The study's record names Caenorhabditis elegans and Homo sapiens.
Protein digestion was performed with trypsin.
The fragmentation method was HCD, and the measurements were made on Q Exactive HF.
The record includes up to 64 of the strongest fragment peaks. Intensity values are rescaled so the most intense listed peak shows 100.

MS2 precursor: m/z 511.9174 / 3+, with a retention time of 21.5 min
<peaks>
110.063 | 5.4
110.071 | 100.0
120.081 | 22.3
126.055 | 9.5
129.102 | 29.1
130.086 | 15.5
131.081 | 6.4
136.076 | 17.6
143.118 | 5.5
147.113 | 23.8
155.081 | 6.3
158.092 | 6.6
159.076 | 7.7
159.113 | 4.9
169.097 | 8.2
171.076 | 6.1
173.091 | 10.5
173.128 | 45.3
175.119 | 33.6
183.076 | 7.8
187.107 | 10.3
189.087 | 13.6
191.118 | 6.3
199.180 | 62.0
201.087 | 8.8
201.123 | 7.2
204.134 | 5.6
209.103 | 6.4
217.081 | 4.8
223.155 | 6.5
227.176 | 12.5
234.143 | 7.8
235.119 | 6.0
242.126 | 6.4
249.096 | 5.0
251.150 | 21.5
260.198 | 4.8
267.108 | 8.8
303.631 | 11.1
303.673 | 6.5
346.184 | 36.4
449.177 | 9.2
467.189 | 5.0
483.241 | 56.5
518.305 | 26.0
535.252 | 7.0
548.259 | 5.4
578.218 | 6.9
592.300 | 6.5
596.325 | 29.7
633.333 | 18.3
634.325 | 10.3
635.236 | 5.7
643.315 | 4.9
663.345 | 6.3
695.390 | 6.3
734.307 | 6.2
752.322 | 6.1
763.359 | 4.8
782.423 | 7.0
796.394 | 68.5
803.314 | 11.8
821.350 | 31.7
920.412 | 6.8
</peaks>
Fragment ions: y1 175.119, y3 346.184, y4 483.241, y4^2 242.126, y5 596.325, y6 695.390, y7 782.423, b2 201.087, b4 467.189, b7 752.322, y1-17 158.092, b2-18 183.076, b4-18 449.177, b5-18 578.218, b6-18 635.236, b7-18 734.307, b8-18 821.350, b9-18 920.412, a2 173.091, imm. H 110.071
ID: EAEHEGVSVLHGNR [very strong]
Mods: none; Monoisotopic mass: 1532.7332 Da; Share of listed intensity explained: 40%; Bonds covered: 8 of 13; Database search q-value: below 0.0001; From protein: Glucoside xylosyltransferase 2 (GXYLT2, A0PJZ3); Residues: 350-363; Species: Homo sapiens